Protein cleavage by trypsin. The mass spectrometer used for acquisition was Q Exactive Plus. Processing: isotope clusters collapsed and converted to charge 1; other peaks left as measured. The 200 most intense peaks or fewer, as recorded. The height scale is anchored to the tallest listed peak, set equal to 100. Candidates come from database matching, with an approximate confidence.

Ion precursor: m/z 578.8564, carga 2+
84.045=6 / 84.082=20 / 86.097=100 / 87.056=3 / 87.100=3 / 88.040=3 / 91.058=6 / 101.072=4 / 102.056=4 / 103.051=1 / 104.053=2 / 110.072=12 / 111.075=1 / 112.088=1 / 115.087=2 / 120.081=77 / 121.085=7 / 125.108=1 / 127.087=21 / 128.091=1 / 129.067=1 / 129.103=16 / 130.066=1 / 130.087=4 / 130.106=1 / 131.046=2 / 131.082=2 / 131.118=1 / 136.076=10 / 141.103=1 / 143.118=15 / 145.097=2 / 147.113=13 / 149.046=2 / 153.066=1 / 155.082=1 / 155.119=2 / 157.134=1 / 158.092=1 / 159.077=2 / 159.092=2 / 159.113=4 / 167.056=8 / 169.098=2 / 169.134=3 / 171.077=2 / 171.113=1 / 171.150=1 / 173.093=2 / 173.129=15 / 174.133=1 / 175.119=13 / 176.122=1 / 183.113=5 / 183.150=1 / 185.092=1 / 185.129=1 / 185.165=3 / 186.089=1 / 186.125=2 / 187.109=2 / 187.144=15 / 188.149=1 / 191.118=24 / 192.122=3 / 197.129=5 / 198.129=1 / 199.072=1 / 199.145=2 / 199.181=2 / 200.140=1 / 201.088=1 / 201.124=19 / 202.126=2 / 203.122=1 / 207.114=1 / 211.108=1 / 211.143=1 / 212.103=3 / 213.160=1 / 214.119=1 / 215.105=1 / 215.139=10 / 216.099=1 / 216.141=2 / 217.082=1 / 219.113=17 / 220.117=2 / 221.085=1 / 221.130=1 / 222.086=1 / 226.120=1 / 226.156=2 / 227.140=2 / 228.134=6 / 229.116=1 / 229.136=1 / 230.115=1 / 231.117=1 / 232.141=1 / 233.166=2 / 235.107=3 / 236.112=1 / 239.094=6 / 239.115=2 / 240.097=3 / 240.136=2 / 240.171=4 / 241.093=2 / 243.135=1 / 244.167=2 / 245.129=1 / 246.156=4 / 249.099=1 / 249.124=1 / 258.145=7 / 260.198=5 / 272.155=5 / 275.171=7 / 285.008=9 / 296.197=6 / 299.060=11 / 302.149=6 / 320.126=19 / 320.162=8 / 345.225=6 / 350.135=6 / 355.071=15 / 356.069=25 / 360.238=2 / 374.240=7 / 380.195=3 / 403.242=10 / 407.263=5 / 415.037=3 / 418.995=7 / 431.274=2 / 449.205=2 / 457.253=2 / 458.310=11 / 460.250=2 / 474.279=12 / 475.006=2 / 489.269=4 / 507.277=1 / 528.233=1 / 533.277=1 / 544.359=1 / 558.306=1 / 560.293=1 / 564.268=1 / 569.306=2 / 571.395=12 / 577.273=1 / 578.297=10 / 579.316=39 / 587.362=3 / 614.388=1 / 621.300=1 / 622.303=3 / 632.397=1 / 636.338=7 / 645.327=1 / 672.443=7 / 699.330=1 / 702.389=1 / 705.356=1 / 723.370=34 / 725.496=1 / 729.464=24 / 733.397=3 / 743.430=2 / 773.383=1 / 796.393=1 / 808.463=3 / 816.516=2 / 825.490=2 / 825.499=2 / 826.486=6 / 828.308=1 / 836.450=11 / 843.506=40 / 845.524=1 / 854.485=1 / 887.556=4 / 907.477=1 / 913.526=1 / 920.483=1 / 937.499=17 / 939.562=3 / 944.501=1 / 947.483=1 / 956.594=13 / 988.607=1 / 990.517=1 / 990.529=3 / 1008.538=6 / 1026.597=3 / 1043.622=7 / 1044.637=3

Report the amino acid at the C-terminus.
Arginine, written R.

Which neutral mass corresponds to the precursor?
Evaluating 2 × (m/z − 1.00728) gives 1155.698 Da.

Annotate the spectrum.
175.119  y1
246.156  y2
345.225  y3
458.310  y4
571.395  y5
672.443  y6
729.464  y7
843.506  y8
956.594  y9
1043.622  y10
201.124  b2
158.092  y1-NH3
825.499  y8-H2O
826.486  y8-NH3
939.562  y9-NH3
1026.597  y10-NH3
183.113  b2-H2O
296.197  b3-H2O
173.129  a2
86.097  imm. L/I
87.056  imm. N
112.088  imm. R-NH3
87.100  imm. L/I isotope
174.133  a2 isotope
176.122  y1 isotope
202.126  b2 isotope

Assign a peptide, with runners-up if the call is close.
  LSLNGTIIVAR - secure, 99%

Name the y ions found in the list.
y1, y2, y3, y4, y5, y6, y7, y8, y9 and y10.

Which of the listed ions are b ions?
b2.

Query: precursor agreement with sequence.
Calculated m/z: 578.8561; error: +0.6 ppm.

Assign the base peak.
At m/z 86.097: imm. L/I, corresponding to the immonium ion of leucine or isoleucine.